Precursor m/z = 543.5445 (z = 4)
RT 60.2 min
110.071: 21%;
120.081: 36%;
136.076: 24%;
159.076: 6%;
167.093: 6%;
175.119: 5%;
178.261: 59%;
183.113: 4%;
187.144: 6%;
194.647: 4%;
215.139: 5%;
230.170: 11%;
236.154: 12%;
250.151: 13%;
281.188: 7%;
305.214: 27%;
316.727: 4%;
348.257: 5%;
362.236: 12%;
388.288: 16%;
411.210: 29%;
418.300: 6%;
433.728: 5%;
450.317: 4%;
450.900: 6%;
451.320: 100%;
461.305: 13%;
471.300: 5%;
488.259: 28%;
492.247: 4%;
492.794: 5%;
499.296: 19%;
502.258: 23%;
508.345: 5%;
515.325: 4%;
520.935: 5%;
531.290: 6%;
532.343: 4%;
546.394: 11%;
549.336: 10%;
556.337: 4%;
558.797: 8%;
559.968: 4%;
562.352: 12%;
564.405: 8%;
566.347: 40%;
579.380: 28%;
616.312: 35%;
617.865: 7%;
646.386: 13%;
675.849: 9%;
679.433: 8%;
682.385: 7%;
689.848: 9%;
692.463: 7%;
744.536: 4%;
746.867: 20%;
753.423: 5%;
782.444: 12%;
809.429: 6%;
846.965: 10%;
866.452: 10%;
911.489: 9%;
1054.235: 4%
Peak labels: H immonium 110.07; F immonium 120.08; Y immonium 136.08; b2++ 250.15; cleaved tag 305.21; b1 362.24; b8+++ 411.21; b5++ 433.73; y1 451.32; a2 471.30; b2 499.30; b6++ 502.26; b7++ 558.80; y2 566.35; b8++ 616.31; y3 679.43; b9++ 689.85; b10++ 746.87; b4 809.43; b5 866.45
Sequence: (+304.21)-GHFYGHLDFNLDK(+304.21) (confidence 99%)
PTMs: a TMTpro tag on the N-terminus and a TMTpro tag on K13
Elemental formula: C89[13C]14H149N21[15N]4O26
Theoretical neutral mass: 2170.1457 Da
Bond coverage: 11 of 12
Protein match: Glycogen [starch] synthase, muscle (Gys1, Q9Z1E4)
Species: Mus musculus
Order not shown by the fragments: F3-Y4

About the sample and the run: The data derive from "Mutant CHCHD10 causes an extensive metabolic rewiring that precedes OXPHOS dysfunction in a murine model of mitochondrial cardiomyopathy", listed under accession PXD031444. Sample species: Mus musculus. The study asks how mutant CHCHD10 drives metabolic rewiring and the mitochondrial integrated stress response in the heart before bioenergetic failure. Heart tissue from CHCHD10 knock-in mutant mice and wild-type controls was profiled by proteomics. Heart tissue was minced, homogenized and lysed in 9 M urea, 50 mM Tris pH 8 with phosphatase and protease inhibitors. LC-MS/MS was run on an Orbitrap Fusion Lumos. Sample details: material: heart. The digesting enzyme was trypsin. Setup: Orbitrap Fusion Lumos, HCD.